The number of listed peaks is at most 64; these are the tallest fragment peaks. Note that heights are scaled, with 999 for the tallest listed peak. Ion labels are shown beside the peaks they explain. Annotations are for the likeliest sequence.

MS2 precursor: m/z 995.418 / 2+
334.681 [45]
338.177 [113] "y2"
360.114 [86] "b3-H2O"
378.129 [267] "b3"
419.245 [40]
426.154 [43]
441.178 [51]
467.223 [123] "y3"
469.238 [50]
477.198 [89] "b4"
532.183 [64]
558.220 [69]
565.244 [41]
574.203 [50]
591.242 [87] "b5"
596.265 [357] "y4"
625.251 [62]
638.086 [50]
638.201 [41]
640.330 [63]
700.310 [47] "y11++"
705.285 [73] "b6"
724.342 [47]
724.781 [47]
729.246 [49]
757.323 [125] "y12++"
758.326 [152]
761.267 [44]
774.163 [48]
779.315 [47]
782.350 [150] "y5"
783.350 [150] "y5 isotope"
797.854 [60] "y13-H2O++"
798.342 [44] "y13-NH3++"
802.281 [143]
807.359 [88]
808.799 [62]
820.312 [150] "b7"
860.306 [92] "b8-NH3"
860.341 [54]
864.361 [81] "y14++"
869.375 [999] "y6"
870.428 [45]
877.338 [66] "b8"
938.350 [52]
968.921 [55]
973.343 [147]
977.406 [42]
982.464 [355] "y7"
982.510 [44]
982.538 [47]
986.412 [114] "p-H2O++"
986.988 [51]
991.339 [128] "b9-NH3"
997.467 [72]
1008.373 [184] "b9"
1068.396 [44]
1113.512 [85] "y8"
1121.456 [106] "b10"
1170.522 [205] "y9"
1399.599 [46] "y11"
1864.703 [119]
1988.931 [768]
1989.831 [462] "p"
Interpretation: DFDVNNDGMISWEEYR
P(correct): 99%
Elemental formula: C86H120N22O31S; Theoretical neutral mass: 1988.8211 Da; Bonds covered: 13 of 15; Observed mass: 1988.821 Da; Order taken from the database: D1-F2, Y15-R16

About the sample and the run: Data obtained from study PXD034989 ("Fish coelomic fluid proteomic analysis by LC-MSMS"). The proteins were cleaved with trypsin. Instrument used: timsTOF Pro.